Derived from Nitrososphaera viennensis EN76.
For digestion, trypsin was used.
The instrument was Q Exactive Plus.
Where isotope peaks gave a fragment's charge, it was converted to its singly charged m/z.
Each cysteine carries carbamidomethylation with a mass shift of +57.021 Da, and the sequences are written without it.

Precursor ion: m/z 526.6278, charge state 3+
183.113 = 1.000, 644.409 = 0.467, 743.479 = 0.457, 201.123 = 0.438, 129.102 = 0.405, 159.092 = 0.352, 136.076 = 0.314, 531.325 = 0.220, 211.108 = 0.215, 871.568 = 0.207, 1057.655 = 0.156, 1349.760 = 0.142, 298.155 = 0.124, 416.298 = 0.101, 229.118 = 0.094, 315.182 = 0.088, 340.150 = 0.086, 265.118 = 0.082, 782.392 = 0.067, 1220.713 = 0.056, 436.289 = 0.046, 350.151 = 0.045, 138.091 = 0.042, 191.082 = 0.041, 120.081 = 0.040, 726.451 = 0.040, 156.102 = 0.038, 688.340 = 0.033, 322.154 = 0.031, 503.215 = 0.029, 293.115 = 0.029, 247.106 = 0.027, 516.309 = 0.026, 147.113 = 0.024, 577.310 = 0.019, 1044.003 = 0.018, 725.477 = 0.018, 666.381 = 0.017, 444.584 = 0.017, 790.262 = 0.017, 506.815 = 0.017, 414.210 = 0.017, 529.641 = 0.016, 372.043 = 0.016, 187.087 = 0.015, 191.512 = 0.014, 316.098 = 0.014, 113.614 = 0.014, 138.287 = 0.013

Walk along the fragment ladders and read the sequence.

Precursor: m/z 526.6278; charge: 3+; neutral mass: 1576.862 Da.

From the C-terminus, the y series, with water plus one proton (19.018) as its origin:
y1 147.113: +128.095 = K
y3 416.298: +269.185 = a gap that could be L/I + R
y4 531.325: +115.027 = D
y5 644.409: +113.084 = L/I
y6 743.479: +99.070 = V
y7 871.568: +128.089 = K
y8 1057.655: +186.087 = W
y9 1220.713: +163.058 = Y
y10 1349.760: +129.047 = E
End of the y ladder to MH+: 228.11 = a gap that could be D + L/I, or E + V, or M + P

Together the steps give <228.11>EYWKVLD<269.185>K, with each open stretch written as its mass. Mass does not tell L from I, so L stands for either.

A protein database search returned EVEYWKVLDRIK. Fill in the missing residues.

228.11 = EV (calculated 228.111)
269.185 = RI (calculated 269.185)
Calculated mass 1576.861 Da; observed 1576.862 Da.

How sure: high, 99%
Fragment ions:
129.102 y1-H2O+
136.076 immonium Y
147.113 y1+
159.092 immonium W
201.123 a2+
211.108 b2-H2O+
229.118 b2+
265.118 internal EY-CO
293.115 internal EY
315.182 internal WK
322.154 internal YW-CO
340.150 b3-H2O+
350.151 internal YW
416.298 y3+
436.289 y7++
503.215 b4-H2O+
531.325 y4+
577.310 internal YWKV
644.409 y5+
666.381 y10-H2O++
726.451 y6-NH3+
743.479 y6+
871.568 y7+
1057.655 y8+
1220.713 y9+
1349.760 y10+